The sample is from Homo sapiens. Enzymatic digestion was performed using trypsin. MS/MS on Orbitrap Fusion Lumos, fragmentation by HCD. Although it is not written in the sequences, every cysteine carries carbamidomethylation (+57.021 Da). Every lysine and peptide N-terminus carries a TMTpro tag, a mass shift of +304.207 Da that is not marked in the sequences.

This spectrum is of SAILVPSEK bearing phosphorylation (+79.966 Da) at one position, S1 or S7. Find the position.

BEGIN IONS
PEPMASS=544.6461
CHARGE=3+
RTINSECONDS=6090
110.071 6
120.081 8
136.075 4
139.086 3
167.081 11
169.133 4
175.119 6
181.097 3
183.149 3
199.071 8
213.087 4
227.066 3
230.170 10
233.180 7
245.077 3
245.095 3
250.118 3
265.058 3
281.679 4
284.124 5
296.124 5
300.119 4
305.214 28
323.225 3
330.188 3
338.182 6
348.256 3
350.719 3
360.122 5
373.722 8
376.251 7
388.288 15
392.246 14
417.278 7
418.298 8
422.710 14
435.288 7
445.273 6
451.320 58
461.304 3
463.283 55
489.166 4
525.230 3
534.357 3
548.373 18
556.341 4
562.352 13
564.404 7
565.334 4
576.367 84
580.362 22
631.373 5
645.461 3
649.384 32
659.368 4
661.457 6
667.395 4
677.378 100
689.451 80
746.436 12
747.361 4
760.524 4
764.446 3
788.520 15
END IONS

Looking at b2+ at 463.283, b3+ at 576.367 and b4+ at 689.451, the match is with S7, not with S1. S7 carries the modification: SAILVPS[+79.9663]EK.

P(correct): 0.99
Matched peaks:
265.058,internal-PS[+79.9663]
281.679,y2-H2O++
305.214,tag ion
373.722,y4-H3PO4++
392.246,b1+
422.710,y4++
435.288,a2+
445.273,b2-H2O+
451.320,y1+
463.283,b2+
548.373,a3+
562.352,y2-H2O+
576.367,b3+
580.362,y2+
649.384,y3-H3PO4+
661.457,a4+
689.451,b4+
746.436,y4-H3PO4+
747.361,y3+
760.524,a5+
788.520,b5+